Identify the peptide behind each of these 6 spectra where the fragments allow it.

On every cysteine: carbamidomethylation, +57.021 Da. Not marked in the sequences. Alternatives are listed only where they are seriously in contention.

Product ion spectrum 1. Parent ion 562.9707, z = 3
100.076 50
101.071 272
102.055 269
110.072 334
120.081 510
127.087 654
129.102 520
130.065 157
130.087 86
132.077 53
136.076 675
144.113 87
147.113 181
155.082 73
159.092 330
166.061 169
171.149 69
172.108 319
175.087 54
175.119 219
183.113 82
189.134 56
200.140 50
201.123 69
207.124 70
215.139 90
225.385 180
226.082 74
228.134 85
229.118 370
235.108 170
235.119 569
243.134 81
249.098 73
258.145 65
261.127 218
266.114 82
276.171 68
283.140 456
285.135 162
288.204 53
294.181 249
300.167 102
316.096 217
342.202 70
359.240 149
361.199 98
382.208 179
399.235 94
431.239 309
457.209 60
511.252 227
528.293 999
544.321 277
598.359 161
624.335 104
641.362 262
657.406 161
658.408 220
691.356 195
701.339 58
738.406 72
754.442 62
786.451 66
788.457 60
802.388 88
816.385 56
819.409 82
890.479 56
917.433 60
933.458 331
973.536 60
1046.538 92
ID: [Carbamyl]-KQVEILNQYPHFK (probable, 90%)
Fragment matches:
528.293,y(4)
136.076,Imm-Y
235.119,internal PH
129.102,y(1)-H2O
120.081,Imm-F
283.140,b(2)-NH3
229.118,internal VE
110.072,Imm-H
933.458,y(7)
172.108,b(1)
431.239,y(3)
101.071,Imm-Q
102.055,Imm-E
641.362,b(5)
294.181,y(2)
511.252,b(4)-NH3
691.356,y(5)
147.113,y(1)
382.208,b(3)-NH3
285.135,internal HF
624.335,b(5)-NH3
300.167,b(2)
399.235,b(3)
1046.538,y(8)
215.139,internal EI-CO
802.388,y(6)-NH3
144.113,a(1)
130.087,y(1)-NH3
228.134,internal QV
819.409,y(6)
243.134,internal EI
207.124,internal PH-CO
342.202,internal VEI
201.123,internal VE-CO
276.171,y(2)-H2O
754.442,b(6)
200.140,internal QV-CO

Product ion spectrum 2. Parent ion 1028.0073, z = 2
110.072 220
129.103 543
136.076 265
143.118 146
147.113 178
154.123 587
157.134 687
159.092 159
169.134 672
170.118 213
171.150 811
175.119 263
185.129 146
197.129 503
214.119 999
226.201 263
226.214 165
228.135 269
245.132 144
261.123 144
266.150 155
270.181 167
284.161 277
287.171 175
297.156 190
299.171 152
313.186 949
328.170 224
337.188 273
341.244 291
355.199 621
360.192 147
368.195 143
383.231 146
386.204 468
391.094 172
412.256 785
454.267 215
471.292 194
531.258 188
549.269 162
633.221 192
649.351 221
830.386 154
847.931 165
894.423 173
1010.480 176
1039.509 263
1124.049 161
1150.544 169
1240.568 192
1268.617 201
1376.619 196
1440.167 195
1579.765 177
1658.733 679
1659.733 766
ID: [Carbamyl]-VAVVLM[Oxidation]DTQGAFDSQSTVK (possible, 40%)
Fragment matches:
214.119,b(2)
313.186,b(3)
412.256,b(4)
129.103,y(1)-H2O
1039.509,y(10)
649.351,y(6)
1268.617,y(12)
147.113,y(1)
1579.765,y(15)-CH4SO
894.423,y(8)-NH3
1150.544,y(11)-NH3
270.181,internal AVV
360.192,internal VLM[Oxidation]

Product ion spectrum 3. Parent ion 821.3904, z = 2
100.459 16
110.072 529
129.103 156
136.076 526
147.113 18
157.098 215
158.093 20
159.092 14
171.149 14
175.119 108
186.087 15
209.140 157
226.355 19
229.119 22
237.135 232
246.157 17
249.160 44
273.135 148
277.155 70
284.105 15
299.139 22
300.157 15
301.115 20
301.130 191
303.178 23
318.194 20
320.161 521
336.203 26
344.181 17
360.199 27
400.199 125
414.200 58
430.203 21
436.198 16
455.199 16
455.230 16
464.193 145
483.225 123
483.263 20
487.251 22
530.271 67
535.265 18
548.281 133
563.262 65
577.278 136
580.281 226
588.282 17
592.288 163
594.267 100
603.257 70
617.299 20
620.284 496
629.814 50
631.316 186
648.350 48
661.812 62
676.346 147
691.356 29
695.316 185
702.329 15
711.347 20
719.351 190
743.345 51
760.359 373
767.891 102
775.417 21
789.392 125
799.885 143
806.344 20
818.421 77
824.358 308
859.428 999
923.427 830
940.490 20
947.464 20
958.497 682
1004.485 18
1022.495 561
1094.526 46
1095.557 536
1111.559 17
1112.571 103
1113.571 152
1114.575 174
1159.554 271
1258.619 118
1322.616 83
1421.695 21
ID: [Carbamyl]-IYYHVVETGSM[Oxidation]GAR (probable, 85%)
Fragment matches:
859.428,y(9)-CH4SO
923.427,y(9)
958.497,y(10)-CH4SO
1022.495,y(10)
1095.557,y(11)-CH4SO
110.072,Imm-H
136.076,Imm-Y
320.161,b(2)
620.284,b(4)
760.359,y(8)-CH4SO
824.358,y(8)
1159.554,y(11)
237.135,internal HV
580.281,y(11)(2+)
157.098,b(1)
301.130,internal YH
719.351,b(5)
631.316,y(7)-CH4SO
695.316,y(7)
592.288,a(4)
209.140,internal HV-CO
129.103,a(1)
273.135,internal YH-CO
464.193,internal YYH
548.281,y(11)-CH4SO(2+)
400.199,internal YHV
789.392,precursor-CH4SO(2+)
483.225,b(3)
1258.619,y(12)-CH4SO
175.119,y(1)
594.267,y(6)
1322.616,y(12)
818.421,b(6)
530.271,y(6)-CH4SO
563.262,internal YYHV
661.812,y(12)(2+)
743.345,y(13)(2+)
629.814,y(12)-CH4SO(2+)
691.356,a(5)
336.203,internal HVV
303.178,y(3)
229.119,internal VE
947.464,b(7)
711.347,y(13)-CH4SO(2+)
806.344,y(8)-H2O
158.093,y(1)-NH3
1004.485,y(10)-H2O
246.157,y(2)
455.230,a(3)

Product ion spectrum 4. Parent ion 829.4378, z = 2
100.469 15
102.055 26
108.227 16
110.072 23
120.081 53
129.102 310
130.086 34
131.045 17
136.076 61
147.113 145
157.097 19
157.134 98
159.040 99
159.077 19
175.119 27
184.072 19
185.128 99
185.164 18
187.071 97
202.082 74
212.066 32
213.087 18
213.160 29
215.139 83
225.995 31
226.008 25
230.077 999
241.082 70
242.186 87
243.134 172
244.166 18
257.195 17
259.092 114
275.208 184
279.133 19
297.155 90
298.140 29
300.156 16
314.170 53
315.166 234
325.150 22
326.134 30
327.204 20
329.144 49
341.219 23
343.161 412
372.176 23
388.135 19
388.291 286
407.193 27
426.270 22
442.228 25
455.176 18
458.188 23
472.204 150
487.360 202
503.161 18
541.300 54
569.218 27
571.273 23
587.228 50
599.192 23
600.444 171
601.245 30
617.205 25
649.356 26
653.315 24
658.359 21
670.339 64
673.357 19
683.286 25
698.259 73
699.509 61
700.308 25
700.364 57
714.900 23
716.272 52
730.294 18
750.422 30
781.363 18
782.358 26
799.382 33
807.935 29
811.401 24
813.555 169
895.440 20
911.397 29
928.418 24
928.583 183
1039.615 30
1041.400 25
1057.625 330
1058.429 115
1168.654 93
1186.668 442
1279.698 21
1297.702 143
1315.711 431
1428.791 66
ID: [Carbamyl]-ADLEEVVKVCPSLR (possible, 55%)
Fragment matches:
230.077,b(2)
1186.668,y(10)
1315.711,y(11)
343.161,b(3)
1057.625,y(9)
315.166,a(3)
243.134,internal LE
472.204,b(4)
1297.702,y(11)-H2O
259.092,internal EE
1168.654,y(10)-H2O
215.139,internal LE-CO
202.082,a(2)
241.082,internal EE-H2O
1428.791,y(12)
799.382,b(7)
212.066,b(2)-H2O
601.245,b(5)
1039.615,y(9)-H2O
175.119,y(1)
102.055,Imm-E
649.356,y(11)-H2O(2+)
700.308,b(6)
372.176,internal LEE
714.900,y(12)(2+)
325.150,b(3)-H2O
658.359,y(11)(2+)
781.363,b(7)-H2O

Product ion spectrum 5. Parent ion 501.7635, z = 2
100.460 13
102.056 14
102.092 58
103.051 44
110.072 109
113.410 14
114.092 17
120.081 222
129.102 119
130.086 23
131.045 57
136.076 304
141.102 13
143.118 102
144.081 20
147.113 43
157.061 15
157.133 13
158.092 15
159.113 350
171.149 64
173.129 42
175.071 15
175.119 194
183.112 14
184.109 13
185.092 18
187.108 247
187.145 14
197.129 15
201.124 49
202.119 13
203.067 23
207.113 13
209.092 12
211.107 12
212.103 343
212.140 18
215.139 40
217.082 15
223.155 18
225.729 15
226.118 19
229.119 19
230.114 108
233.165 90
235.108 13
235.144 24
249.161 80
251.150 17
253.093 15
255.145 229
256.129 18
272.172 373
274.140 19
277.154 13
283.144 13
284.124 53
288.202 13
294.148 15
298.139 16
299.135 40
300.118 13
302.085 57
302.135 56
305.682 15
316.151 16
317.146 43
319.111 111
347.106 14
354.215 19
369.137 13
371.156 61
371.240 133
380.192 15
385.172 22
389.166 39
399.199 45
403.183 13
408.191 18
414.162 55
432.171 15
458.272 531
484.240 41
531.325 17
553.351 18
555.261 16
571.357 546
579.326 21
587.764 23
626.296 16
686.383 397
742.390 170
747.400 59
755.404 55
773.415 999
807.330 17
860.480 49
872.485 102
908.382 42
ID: [Carbamyl]-SVSDLSVPR (probable, 90%)
Fragment matches:
773.415,y(7)
571.357,y(5)
458.272,y(4)
686.383,y(6)
272.172,y(2)
159.113,internal VS-CO
212.103,b(2)-H2O
187.108,internal VS
255.145,y(2)-NH3
175.119,y(1)
371.240,y(3)
230.114,b(2)
872.485,y(8)
131.045,b(1)
302.135,internal VSD
414.162,b(4)-H2O
755.404,y(7)-H2O
284.124,internal VSD-H2O
201.124,internal LS
103.051,a(1)
317.146,b(3)
173.129,internal LS-CO
299.135,b(3)-H2O
203.067,internal SD
354.215,y(3)-NH3
229.119,internal DL
553.351,y(5)-H2O
298.139,internal SDL-H2O
316.151,internal SDL
432.171,b(4)
158.092,y(1)-NH3
175.071,internal SD-CO
197.129,internal VP
183.112,internal LS-H2O
202.119,a(2)
403.183,internal SDLS

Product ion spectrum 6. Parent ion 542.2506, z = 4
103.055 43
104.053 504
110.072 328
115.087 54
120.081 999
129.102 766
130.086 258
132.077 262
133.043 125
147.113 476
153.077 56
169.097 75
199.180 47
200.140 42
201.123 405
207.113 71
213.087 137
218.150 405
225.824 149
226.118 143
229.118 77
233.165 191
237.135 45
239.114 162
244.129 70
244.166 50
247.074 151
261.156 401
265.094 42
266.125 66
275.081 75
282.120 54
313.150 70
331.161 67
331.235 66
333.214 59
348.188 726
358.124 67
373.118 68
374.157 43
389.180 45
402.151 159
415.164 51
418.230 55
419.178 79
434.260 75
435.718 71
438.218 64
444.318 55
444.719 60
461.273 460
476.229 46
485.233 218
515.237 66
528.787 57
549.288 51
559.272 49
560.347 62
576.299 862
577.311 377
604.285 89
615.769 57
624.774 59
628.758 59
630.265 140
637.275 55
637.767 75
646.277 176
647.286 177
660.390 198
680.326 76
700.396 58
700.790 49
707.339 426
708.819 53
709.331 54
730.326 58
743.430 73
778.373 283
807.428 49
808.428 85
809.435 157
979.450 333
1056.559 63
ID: [Carbamyl]-HTHIDKPDCSGPAMDISNK (likely, 80%)
Fragment matches:
576.299,y(5)
129.102,y(1)-H2O
348.188,y(3)
104.053,Imm-M
147.113,y(1)
461.273,y(4)
707.339,y(6)
201.123,internal IS
261.156,y(2)
110.072,Imm-H
778.373,y(7)
130.086,y(1)-NH3
485.233,b(8)-H2O(2+)
647.286,b(5)
646.277,b(11)(2+)
239.114,internal TH
247.074,internal MD
226.118,internal GPA
213.087,internal PD
133.043,Imm-C(cam)
419.178,b(3)
229.118,internal ID
637.767,b(11)-NH3(2+)
169.097,internal PA
244.129,y(2)-NH3
313.150,internal SGPA
373.118,internal PDC
331.161,y(3)-NH3
438.218,y(8)(2+)
730.326,b(13)(2+)
153.077,a(1)
637.275,b(11)-H2O(2+)
282.120,b(2)
415.164,internal PAMD
559.272,y(5)-NH3

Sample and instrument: The sample was prepared from Mus musculus. Sample details: strain: NIH3T3; material: cell lysate; extract: biotinylated 20(S)-hydroxycholesterol probe pulldown. Digest: trypsin. Fragmentation = HCD.